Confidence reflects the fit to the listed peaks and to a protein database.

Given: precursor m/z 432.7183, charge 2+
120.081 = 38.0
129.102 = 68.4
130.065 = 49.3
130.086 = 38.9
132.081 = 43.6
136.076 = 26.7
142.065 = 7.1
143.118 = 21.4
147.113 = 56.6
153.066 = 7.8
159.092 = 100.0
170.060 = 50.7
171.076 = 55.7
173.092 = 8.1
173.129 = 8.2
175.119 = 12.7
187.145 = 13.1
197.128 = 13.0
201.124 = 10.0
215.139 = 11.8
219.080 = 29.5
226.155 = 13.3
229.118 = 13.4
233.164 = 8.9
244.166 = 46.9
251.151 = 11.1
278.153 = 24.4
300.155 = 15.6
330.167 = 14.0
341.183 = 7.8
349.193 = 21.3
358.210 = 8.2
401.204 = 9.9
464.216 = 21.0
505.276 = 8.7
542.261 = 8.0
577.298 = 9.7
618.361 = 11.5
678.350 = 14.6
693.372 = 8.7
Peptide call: WTIDAMK
Confidence: secure
Modified residues: none
Calculated mass: 863.4211 Da
Precursor mass error: +1.1 ppm
Explained intensity: 42%
From protein: Extracellular solute-binding lipoprotein, putative (TDE_1283, Q73N72)
Measured neutral mass: 863.422 Da
Assignments:
- 129.102: y1-H2O
- 130.086: y1-NH3
- 147.113: y1
- 159.092: immonium W
- 278.153: y2
- 300.155: internal IDA
- 330.167: internal TID
- 349.193: y3
- 401.204: internal TIDA
- 464.216: y4
- 577.298: y5
- 678.350: y6

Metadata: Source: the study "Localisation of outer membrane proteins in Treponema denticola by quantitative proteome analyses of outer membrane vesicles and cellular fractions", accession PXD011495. The sample was taken from Treponema denticola ATCC 35405. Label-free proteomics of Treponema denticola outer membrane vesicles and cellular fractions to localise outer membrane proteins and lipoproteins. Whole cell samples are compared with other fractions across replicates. Conditions of this sample: strain: ATCC 35405. The digestion used trypsin. The experiment used Q Exactive as its mass spectrometer.